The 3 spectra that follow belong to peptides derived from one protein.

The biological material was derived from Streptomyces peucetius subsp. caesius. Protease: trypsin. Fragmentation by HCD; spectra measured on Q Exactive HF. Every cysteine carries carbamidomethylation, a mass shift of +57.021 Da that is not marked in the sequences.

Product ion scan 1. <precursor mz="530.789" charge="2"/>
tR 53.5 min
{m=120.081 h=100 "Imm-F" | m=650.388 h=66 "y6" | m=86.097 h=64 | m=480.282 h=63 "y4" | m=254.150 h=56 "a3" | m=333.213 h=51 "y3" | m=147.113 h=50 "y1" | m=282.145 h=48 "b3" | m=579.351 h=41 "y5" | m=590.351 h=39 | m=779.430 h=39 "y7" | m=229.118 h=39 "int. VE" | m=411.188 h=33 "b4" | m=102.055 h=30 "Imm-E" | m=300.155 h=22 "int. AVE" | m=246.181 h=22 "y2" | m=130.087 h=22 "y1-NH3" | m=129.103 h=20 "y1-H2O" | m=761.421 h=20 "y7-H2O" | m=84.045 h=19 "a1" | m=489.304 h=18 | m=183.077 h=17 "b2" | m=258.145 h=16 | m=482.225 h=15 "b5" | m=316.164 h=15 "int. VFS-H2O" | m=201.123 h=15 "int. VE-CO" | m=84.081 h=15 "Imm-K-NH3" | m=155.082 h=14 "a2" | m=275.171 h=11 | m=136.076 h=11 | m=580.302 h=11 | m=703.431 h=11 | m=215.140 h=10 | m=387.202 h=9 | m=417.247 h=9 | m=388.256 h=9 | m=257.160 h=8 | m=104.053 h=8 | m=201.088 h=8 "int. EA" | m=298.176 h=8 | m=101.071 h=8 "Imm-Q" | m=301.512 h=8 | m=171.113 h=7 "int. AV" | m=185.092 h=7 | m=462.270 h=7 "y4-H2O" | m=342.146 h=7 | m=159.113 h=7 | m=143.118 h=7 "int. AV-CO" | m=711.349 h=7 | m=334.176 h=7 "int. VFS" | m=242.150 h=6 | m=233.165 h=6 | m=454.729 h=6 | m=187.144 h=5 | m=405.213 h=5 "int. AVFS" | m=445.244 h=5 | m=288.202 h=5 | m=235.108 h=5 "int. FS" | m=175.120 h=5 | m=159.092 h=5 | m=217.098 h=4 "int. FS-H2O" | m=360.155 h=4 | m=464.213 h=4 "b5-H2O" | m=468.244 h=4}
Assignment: (-17.03)-QAVEAVFSVK, probability 0.99

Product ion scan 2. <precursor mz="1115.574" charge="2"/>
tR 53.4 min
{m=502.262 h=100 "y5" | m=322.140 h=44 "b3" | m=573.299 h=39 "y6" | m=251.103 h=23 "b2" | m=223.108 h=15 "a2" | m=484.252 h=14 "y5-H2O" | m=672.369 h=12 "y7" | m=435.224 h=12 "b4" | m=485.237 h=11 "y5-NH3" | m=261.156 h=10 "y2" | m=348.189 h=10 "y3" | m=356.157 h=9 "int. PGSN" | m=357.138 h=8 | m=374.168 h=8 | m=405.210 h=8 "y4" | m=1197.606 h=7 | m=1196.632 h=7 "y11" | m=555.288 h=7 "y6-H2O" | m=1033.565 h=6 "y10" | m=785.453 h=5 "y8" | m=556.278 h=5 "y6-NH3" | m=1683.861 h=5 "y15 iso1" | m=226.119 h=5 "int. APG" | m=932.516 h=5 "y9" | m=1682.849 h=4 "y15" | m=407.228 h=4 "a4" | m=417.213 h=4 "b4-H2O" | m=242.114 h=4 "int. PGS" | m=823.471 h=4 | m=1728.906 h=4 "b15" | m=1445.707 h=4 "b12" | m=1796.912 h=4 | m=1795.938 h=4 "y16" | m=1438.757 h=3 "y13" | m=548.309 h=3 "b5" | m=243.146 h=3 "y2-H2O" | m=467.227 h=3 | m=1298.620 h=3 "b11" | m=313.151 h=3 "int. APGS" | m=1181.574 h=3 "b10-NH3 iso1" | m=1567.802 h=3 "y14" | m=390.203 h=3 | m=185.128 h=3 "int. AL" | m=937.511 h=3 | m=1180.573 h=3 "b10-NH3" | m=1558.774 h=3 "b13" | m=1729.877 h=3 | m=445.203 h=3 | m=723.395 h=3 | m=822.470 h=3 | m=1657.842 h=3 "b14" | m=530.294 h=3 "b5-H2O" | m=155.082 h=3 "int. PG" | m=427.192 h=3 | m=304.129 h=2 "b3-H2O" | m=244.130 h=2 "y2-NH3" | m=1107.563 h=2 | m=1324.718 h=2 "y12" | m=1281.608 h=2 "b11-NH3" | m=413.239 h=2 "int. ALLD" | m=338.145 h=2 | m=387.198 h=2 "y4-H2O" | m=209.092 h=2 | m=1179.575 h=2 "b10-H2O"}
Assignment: SYALLDENKYTFIVAPGSNK, probability 0.99

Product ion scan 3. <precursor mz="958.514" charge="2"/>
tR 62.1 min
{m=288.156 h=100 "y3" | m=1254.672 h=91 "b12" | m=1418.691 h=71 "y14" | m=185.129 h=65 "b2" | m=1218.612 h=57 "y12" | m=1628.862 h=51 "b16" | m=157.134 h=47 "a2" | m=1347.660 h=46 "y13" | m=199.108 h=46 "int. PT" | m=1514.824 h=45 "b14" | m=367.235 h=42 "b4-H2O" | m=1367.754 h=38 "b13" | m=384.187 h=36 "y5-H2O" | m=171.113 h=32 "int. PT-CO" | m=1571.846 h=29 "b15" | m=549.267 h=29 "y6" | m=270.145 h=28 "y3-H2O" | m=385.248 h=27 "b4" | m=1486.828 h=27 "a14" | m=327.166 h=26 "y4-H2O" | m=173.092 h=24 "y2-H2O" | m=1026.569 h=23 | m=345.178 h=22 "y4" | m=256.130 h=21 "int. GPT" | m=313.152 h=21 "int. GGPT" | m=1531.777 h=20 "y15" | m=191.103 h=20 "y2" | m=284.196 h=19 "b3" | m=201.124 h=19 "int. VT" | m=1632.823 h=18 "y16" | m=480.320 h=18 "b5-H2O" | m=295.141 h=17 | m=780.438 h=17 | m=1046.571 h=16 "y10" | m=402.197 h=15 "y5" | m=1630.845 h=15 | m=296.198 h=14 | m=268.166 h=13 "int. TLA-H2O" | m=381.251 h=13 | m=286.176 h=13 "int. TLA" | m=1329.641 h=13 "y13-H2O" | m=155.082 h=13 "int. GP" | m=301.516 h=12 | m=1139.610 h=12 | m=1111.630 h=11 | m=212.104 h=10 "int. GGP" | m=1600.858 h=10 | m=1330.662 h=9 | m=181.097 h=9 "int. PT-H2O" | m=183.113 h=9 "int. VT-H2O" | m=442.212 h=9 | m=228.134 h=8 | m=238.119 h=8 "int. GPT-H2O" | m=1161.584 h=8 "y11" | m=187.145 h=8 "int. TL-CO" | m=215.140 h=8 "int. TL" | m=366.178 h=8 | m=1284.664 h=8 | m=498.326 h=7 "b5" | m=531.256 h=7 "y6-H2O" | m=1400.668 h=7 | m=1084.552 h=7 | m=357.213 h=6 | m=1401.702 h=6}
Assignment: AIVTLAEGDRIDIFGGPTA, probability 0.99

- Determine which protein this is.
  Large ribosomal subunit protein uL23 (rplW, A0ABY6IDU2).

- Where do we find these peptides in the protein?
  SYALLDENKYTFIVAPGSNK (27-46), QAVEAVFSVK (51-60), AIVTLAEGDRIDIFGGPTA (89-107).

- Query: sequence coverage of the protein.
  49 out of 107 residues (46%).